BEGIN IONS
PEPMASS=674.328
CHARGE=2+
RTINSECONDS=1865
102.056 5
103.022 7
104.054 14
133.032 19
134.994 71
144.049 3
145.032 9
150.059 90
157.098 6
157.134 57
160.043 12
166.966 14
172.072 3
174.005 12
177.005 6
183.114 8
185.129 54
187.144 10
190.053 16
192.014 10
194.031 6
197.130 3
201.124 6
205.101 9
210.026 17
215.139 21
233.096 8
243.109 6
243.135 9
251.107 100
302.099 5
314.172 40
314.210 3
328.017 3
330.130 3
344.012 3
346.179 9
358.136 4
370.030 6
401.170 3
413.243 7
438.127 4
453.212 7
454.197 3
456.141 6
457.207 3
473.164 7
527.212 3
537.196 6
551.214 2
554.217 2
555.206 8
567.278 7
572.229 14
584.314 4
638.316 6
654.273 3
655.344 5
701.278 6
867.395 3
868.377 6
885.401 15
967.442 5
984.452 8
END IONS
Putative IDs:
- ALEVGNADDVLTM [99%]
Chemical formula: C56H94N14O22S
Calculated monoisotopic mass: 1346.6388 Da
Cleavages seen: 7 of 12
Neutral mass: 1346.641 Da
Ions assigned:
* 102.06 = imm(E)
* 104.05 = imm(M)
* 150.06 = y1
* 157.10 = int VG
* 157.13 = a2
* 172.07 = int GN
* 185.13 = b2
* 187.14 = int LT-CO
* 197.13 = int LT-H2O
* 215.14 = int LT
* 233.10 = y2-H2O
* 243.11 = int GNA
* 243.14 = int LE
* 251.11 = y2
* 302.10 = int ADD
* 314.17 = b3
* 314.21 = int VLT
* 330.13 = int DDV
* 346.18 = y3-H2O
* 358.14 = int GNAD
* 401.17 = int ADDV
* 413.24 = b4
* 567.28 = b6-NH3
* 638.32 = b7-NH3
* 655.34 = b7
* 867.40 = b9-H2O
* 868.38 = b9-NH3
* 885.40 = b9
* 967.44 = b10-NH3

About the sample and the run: The peptides result from digestion with trypsin. The fragmentation method was HCD, and the measurements were made on Q Exactive HF.